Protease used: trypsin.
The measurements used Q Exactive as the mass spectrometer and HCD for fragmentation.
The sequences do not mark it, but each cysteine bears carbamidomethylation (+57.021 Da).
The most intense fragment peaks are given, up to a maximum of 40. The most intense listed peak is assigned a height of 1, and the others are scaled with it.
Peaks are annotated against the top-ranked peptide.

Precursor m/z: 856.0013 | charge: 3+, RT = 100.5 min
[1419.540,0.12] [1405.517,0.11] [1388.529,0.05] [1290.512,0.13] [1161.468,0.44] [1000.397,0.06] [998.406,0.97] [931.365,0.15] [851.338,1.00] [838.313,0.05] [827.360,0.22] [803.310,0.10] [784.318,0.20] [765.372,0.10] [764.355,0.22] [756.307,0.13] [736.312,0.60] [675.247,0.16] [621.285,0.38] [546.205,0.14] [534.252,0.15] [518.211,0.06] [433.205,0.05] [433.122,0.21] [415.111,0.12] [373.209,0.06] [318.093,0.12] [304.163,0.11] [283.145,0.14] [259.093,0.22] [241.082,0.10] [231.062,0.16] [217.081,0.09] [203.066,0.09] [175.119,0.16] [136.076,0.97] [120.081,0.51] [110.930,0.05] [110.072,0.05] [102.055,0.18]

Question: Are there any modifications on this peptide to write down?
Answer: No reportable modification.

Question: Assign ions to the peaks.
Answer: 175.119 (y_1), 304.163 (y_2), 433.205 (y_3), 534.252 (y_4), 621.285 (y_5), 736.312 (y_6), 851.338 (y_7), 998.406 (y_8), 1161.468 (y_9), 1290.512 (y_10), 231.062 (b_2), 318.093 (b_3), 433.122 (b_4), 546.205 (b_5), 675.247 (b_6), 803.310 (b_7), 931.365 (b_8), 1405.517 (b_12), 415.111 (b_4-H2O), 203.066 (a_2), 518.211 (a_5), 217.081 (internal-SE), 241.082 (internal-EE-H2O), 259.093 (internal-EE), 102.055 (imm E), 120.081 (imm F), 136.076 (imm Y)

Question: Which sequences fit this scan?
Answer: DDSDLEQQSEEEYFDDSTEER
ID confidence: 99%
Alternatives: -

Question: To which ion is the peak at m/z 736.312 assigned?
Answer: m/z: 736.312 | Ion: y_6 | Description: the last 6 residues (DSTEER), charge 1+

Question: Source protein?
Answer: Serum response factor-binding protein 1 (SRFBP1, A0A8V0X7V0, Gallus gallus), residues 259 to 279.